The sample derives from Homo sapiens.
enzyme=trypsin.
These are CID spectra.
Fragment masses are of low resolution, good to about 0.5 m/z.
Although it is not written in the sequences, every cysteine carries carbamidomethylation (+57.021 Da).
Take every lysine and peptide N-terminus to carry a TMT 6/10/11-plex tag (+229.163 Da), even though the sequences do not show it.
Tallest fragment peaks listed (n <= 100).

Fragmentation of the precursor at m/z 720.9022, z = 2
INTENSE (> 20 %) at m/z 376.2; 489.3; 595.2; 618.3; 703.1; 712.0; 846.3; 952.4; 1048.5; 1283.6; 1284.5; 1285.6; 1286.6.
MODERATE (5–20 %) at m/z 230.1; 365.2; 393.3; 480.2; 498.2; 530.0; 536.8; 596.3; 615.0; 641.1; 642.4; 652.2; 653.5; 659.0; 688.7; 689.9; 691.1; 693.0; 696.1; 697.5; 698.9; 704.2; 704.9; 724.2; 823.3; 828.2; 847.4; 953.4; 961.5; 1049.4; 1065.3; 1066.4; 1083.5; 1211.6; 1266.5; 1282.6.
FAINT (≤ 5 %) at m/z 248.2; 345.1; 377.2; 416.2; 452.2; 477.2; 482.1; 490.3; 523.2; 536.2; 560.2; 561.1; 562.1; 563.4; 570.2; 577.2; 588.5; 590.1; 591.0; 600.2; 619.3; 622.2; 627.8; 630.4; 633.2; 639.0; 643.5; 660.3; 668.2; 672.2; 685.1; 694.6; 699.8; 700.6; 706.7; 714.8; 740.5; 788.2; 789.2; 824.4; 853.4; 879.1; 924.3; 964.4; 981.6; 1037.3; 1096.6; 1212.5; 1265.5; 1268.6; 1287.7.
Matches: {"YSDEVELK": 0.99}
Modifications: only the fixed ones | Molecular formula: C59[13C]8H107N11[15N]2O21 | Precursor mass error: -1.0 ppm | Intensity explained: 54% | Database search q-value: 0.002 | Protein: Neogenin (NEO1, Q92859) | Location: 231-238 | Species: Homo sapiens | Precursor neutral mass: 1439.790 Da
Fragment assignments: 376.2: y1 | 489.3: y2 | 618.3: y3 | 846.3: y5 | 961.5: y6 | 1048.5: y7 | 393.3: b1 | 480.2: b2 | 595.2: b3 | 724.2: b4 | 823.3: b5 | 952.4: b6 | 1065.3: b7 | 577.2: b3-H2O | 365.2: a1 | 452.2: a2 | 712.0: prec-H2O²⁺ | 377.2: y1 M+1 | 490.3: y2 M+1 | 596.3: b3 M+1 | 619.3: y3 M+1 | 824.4: b5 M+1 | 847.4: y5 M+1 | 953.4: b6 M+1 | 1049.4: y7 M+1 | 1066.4: b7 M+1